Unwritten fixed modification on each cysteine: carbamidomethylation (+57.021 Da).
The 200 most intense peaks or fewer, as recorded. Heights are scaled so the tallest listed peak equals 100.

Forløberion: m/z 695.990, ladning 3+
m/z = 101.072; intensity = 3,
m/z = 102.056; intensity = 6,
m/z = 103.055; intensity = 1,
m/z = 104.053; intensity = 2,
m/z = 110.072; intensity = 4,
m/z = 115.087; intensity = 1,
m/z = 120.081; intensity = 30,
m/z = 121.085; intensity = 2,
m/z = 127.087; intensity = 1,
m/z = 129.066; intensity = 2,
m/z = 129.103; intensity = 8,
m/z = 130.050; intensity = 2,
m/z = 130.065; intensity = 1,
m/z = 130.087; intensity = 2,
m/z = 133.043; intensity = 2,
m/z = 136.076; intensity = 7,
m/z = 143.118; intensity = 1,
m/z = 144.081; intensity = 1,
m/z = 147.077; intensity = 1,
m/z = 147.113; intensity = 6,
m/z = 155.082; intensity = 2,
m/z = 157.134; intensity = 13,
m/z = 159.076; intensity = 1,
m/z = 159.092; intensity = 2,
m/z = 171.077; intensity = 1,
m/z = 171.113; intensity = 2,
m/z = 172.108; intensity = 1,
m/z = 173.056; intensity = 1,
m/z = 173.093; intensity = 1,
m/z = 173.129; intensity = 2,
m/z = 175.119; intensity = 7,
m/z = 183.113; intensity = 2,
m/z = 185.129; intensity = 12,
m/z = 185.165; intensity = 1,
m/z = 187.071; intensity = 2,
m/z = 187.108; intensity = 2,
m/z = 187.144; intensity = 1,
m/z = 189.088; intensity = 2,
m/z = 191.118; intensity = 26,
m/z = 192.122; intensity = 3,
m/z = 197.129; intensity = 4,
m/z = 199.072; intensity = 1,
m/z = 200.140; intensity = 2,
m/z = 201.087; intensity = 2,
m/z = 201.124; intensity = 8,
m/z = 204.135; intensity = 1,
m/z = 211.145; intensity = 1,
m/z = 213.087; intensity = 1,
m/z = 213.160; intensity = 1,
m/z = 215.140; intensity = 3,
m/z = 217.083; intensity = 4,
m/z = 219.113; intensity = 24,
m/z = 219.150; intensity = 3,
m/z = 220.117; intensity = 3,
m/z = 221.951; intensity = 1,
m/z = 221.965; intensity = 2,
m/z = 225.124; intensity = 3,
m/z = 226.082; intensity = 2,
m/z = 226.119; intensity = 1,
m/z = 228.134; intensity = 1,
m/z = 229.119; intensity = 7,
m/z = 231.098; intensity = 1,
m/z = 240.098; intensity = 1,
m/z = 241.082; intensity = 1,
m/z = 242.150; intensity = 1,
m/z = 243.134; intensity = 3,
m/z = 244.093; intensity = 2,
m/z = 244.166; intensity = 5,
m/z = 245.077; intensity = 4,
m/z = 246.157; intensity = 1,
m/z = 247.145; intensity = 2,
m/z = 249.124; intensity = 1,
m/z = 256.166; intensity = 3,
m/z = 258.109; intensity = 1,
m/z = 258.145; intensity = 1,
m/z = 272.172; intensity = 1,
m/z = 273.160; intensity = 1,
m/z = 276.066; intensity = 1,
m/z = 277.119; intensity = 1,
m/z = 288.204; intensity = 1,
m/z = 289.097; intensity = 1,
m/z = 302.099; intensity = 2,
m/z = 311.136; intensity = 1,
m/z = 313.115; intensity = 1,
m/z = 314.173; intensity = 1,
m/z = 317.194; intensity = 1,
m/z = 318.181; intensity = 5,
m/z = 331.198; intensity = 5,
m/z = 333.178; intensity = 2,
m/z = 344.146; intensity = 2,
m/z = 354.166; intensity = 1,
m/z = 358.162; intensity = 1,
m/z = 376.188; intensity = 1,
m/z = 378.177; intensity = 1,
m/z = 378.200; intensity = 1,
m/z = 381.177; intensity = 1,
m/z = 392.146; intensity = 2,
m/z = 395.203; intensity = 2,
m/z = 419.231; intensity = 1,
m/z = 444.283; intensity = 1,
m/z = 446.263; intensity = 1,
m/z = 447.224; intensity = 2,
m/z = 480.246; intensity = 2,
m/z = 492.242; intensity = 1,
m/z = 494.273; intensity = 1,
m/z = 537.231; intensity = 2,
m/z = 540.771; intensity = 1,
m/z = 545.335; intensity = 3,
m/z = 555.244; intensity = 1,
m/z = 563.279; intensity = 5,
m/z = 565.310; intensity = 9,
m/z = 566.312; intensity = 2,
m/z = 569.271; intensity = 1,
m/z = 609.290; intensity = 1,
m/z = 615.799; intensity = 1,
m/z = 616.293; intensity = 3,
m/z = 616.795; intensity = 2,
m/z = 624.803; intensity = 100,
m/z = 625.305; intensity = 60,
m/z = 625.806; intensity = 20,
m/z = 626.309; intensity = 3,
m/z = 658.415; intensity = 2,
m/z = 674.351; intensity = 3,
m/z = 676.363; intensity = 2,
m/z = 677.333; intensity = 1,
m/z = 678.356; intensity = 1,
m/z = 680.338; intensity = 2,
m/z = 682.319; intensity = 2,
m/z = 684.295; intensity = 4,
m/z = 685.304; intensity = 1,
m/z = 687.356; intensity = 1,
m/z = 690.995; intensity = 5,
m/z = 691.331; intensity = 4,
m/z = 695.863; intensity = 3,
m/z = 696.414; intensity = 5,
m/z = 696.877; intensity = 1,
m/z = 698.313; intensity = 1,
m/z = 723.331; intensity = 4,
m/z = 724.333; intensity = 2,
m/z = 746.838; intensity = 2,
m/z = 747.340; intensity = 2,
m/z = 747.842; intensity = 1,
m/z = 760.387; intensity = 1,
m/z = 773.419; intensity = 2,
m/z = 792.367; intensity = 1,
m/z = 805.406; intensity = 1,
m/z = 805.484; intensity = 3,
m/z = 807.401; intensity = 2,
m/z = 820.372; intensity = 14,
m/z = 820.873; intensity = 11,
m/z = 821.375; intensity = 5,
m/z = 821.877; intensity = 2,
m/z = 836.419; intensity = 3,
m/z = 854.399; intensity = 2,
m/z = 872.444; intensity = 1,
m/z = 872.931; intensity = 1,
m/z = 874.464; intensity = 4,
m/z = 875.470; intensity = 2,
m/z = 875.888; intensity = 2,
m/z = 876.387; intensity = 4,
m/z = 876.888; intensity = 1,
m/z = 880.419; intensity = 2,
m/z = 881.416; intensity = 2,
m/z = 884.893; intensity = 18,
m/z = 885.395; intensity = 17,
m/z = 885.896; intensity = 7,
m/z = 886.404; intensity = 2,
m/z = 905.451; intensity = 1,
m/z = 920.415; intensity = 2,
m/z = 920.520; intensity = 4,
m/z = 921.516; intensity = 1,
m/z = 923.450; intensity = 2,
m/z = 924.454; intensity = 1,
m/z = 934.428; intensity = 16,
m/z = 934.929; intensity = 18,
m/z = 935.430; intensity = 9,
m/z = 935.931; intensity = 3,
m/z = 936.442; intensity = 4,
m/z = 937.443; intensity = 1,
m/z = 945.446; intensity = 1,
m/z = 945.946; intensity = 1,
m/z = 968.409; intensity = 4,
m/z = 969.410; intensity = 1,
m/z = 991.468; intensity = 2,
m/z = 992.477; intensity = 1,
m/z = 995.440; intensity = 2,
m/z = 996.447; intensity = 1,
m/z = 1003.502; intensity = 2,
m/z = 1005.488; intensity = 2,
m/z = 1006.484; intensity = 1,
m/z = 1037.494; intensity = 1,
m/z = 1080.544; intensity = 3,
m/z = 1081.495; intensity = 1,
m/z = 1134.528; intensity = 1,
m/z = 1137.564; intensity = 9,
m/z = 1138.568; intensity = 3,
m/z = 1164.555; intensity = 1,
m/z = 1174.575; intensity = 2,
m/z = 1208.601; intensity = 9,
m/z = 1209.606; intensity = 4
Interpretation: AFVEFEDPRDAEDAVYGR
Match confidence: very strong, 99%
Other possibilities: nothing close
Elemental formula: C92H132N24O32 | Calculated mass: 2084.9439 Da | Backbone bonds with an ion: 13 of 17
Assignments:
624.803  y11++
625.305  y11++ M+1
120.081  Imm-F
191.118  a2
219.113  b2
625.806  y11++ M+2
884.893  y15++
934.929  y16++ M+1
885.395  y15++ M+1
934.428  y16++
820.372  y14++
820.873  y14++ M+1
565.310  y5
935.430  y16++ M+2
136.076  Imm-Y
175.119  y1
885.896  y15++ M+2
102.056  Imm-E
821.375  y14++ M+2
318.181  b3
876.387  y15-NH3++
217.083  int ED-CO
723.331  b6
245.077  int ED
684.295  int PRDAED
935.931  y16++ M+3
626.309  y11++ M+3
219.150  int FV-CO
616.293  y11-NH3++
192.122  a2 M+1
220.117  b2 M+1
886.404  y15++ M+3
121.085  Imm-F M+1
447.224  b4
875.888  y15-H2O++
747.340  y13++ M+1
616.795  y11-NH3++ M+1
746.838  y13++
995.440  y9
680.338  y6
566.312  y5 M+1
201.087  int AE
395.203  y3
682.319  y12++
171.113  int AV
880.419  y8
392.146  int FED
187.071  int DA
247.145  int FV
821.877  y14++ M+3
724.333  b6 M+1
881.416  y8 M+1
685.304  int PRDAED M+1
277.119  int EF
376.188  int FVE
419.231  a4
876.888  y15-NH3++ M+1
213.087  int DP
747.842  y13++ M+2
173.093  int AE-CO
996.447  y9 M+1
378.177  y3-NH3
494.273  y4
1134.528  y10-NH3
159.076  int DA-CO
249.124  int EF-CO
615.799  y11-H2O++
143.118  int AV-CO
569.271  int PRDAE
Another precursor seems to contribute: LDDIEEFENIR (2+), giving b2 229.119, y2 288.204, b3 344.146, y5 678.356, y6 807.401, y7 936.442, y9 1164.555

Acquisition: The sample originates from Homo sapiens. Conditions of this sample: material: kidney tissue; method: LC-MS/MS, Q Exactive HF. The peptide ions were fragmented by HCD.